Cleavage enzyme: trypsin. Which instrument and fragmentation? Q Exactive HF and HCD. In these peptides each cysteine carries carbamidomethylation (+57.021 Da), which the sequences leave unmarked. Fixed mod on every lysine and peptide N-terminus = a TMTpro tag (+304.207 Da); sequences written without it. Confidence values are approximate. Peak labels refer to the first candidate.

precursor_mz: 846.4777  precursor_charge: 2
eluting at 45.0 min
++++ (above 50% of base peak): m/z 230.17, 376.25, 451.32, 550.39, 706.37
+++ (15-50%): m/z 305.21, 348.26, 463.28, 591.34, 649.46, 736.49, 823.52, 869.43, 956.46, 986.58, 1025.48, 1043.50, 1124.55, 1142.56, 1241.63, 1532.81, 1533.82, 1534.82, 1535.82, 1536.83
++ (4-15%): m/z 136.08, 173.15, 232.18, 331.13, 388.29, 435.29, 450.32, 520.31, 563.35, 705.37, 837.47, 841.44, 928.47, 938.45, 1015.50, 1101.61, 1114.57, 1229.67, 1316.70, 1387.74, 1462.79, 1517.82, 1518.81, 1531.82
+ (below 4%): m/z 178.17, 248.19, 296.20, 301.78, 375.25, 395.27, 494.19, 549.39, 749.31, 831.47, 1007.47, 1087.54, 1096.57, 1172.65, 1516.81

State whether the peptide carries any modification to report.
Negative.

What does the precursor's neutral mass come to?
1690.941 Da [(m/z − 1.00728) × 2].

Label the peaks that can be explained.
451.32 [y1 +K], 550.39 [y2 +V], 649.46 [y3 +V], 736.49 [y4 +S], 823.52 [y5 +S], 986.58 [y6 +Y], 1101.61 [y7 +D], 1172.65 [y8 +A], 1229.67 [y9 +G], 1316.70 [y10 +S], 376.25 [b1 +A], 463.28 [b2 +S], 520.31 [b3 +G], 591.34 [b4 +A], 706.37 [b5 +D], 869.43 [b6 +Y], 956.46 [b7 +S], 1043.50 [b8 +S], 1142.56 [b9 +V], 1241.63 [b10 +V], 938.45 [b7-18], 1025.48 [b8-18], 1124.55 [b9-18], 348.26 [a1], 435.29 [a2], 563.35 [a4], 841.44 [a6], 928.47 [a7], 1015.50 [a8], 1114.57 [a9], 837.47 [p-18(2+)], 331.13 [SGAD internal], 136.08 [immonium Y], 305.21 [intact tag]

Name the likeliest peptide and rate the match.
  ASGADYSSVVK, probability 99%

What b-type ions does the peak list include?
b1, b2, b3, b4, b5, b6, b7, b8, b9 and b10.